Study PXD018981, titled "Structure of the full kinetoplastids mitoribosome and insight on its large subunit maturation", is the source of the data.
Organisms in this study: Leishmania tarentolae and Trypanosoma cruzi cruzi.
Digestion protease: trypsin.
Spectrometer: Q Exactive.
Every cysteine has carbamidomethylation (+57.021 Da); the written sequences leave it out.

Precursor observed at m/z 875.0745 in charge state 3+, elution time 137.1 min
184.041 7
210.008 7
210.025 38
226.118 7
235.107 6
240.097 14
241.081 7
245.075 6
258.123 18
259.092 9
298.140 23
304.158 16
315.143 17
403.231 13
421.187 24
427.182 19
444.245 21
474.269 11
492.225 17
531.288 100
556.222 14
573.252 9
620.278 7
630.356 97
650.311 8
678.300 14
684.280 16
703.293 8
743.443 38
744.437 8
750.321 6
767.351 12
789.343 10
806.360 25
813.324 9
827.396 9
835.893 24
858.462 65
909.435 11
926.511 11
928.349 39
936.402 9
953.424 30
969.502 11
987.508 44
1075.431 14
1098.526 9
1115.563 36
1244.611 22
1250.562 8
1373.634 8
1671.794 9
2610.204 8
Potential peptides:
* WAYAWQFPAEEEQEDIVGAVER (confidence 0.99)
Modified residues: none
Precursor error: -0.4 ppm
Measured neutral mass: 2622.202 Da
Residues the ladder does not order: W1-A2, P8-E10, E21-R22
Peak identities:
int. AY 235.107
int. EE-H2O 241.081
int. ED 245.075
b2 258.123
int. EE 259.092
int. PAE 298.140
y2 304.158
int. WQ 315.143
y3 403.231
b3 421.187
int. PAEE 427.182
y4 474.269
b4 492.225
y5 531.288
int. PAEEE 556.222
y6 630.356
a5 650.311
b5 678.300
int. PAEEEQ 684.280
y7 743.443
b6-NH3 789.343
b6 806.360
y15-NH3++ 827.396
y15++ 835.893
y8 858.462
y16++ 909.435
b7-NH3 936.402
b7 953.424
y9-H2O 969.502
y9 987.508
y10-NH3 1098.526
y10 1115.563
y11 1244.611
b10 1250.562
y12 1373.634